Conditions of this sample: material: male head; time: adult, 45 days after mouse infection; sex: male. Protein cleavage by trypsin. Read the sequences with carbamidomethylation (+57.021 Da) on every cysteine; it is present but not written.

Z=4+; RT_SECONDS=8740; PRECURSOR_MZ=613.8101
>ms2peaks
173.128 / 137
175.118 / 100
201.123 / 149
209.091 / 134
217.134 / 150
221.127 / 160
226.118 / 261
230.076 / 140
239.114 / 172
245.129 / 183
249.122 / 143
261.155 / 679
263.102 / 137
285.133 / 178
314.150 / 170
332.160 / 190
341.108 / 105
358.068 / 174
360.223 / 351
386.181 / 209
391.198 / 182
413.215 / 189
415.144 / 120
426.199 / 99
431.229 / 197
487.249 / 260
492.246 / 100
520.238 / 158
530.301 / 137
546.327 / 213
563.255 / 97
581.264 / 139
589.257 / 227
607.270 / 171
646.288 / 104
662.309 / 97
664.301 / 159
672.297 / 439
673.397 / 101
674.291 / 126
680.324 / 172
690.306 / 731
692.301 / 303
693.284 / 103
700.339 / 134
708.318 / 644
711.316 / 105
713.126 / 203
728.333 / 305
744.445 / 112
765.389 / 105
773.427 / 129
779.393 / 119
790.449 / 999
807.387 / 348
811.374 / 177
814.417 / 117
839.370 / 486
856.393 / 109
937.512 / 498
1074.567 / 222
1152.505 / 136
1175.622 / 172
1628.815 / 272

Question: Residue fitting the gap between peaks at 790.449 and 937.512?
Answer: Observed difference: 147.063. Matching residue: phenylalanine (F). Residue mass: 147.068.

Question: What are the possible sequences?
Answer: KFDESTVQNDITHFPFSVVNK
Est. probability: 99%

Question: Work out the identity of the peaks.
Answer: internal TV-CO 173.128 | internal TV 201.123 | internal FP-CO 217.134 | internal ND 230.076 | internal TH 239.114 | internal FP 245.129 | y2 261.155 | internal FD 263.102 | internal HF 285.133 | internal PFS-H2O 314.150 | internal PFS 332.160 | y3 360.223 | internal THF 386.181 | b3 391.198 | internal PFSV 431.229 | a4 492.246 | b4 520.238 | y5 546.327 | b5-H2O 589.257 | b5 607.270 | a6 680.324 | b6-H2O 690.306 | b6 708.318 | a7 779.393 | y7 790.449 | b7 807.387 | y14-H2O²⁺ 814.417 | y8 937.512 | y9 1074.567 | y10 1175.622 | y14-NH3 1628.815

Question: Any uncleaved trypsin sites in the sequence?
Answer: 1, namely after K1.

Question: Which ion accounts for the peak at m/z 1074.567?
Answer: The identity of the m/z 1074.567 peak is y9: the last 9 residues (HFPFSVVNK), charge 1+.